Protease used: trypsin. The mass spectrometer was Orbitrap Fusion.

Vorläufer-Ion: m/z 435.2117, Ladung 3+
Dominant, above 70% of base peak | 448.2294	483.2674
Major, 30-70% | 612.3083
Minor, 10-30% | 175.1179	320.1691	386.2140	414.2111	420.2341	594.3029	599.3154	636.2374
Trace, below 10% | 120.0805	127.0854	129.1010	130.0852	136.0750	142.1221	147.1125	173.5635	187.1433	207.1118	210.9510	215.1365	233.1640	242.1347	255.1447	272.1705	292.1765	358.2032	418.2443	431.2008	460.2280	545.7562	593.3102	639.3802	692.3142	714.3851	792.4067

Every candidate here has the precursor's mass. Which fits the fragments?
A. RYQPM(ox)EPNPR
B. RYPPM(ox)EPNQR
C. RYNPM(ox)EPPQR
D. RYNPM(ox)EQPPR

RYQPM(ox)EPNPR, option A. Series b and y, matched ions: 9 for A, 2 for B, 2 for C and 3 for D.

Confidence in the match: high, 98%
Matched peaks: {"136.0750": "Y immonium", "175.1179": "y(1)", "242.1347": "y(4)++", "255.1447": "y(2)-NH3", "272.1705": "y(2)", "292.1765": "a(2)", "320.1691": "b(2)", "386.2140": "y(3)", "420.2341": "a(3)", "431.2008": "b(3)-NH3", "448.2294": "b(3)", "483.2674": "y(4)", "594.3029": "y(5)-H2O", "612.3083": "y(5)", "692.3142": "b(5)"}